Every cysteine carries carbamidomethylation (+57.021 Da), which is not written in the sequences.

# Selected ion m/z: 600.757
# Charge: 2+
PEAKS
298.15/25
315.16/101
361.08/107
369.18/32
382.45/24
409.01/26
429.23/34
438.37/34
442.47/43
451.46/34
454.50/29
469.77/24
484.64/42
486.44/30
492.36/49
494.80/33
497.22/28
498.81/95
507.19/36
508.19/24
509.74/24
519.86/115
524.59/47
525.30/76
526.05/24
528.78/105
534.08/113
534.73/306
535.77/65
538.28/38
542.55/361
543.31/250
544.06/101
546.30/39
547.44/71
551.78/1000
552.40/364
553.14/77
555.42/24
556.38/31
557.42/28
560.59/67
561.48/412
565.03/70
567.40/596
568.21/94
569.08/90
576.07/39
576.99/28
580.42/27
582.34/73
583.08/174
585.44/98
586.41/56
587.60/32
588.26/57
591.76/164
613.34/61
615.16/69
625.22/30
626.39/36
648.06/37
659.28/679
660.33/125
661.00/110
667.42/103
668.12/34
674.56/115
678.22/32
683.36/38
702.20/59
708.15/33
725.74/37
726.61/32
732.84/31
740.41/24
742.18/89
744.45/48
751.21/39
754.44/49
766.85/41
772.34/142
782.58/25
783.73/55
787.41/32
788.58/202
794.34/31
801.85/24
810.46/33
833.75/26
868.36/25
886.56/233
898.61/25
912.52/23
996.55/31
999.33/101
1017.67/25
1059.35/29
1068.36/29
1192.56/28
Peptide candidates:
1. NSLNIS[Phospho]MRDA [0.99]
Matched intensity: 47%
Bonds covered: 8 of 9
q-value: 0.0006
Precursor neutral mass: 1199.499 Da
Order taken from the database: D9-A10
Identified fragments:
298.15 b3-NH3
315.16 b3
361.08 y3
429.23 b4
492.36 y4
498.81 b8(2+)
525.30 b5-NH3
534.73 y9-H2O(2+)
542.55 b5
544.06 y9(2+)
551.78 parent-H3PO4(2+)
561.48 y5-H3PO4
591.76 parent-H2O(2+)
659.28 y5
660.33 y5 13C
772.34 y6
788.58 y7-H3PO4
868.36 y7-H2O
886.56 y7
898.61 b8-H3PO4
996.55 b8
999.33 y8

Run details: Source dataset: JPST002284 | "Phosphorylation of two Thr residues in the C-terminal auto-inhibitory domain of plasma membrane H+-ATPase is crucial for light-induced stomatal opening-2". Derived from Arabidopsis thaliana. Peptides were produced with trypsin as the protease. Measured on LTQ Orbitrap. Fragment masses are of low resolution, good to about 0.5 m/z.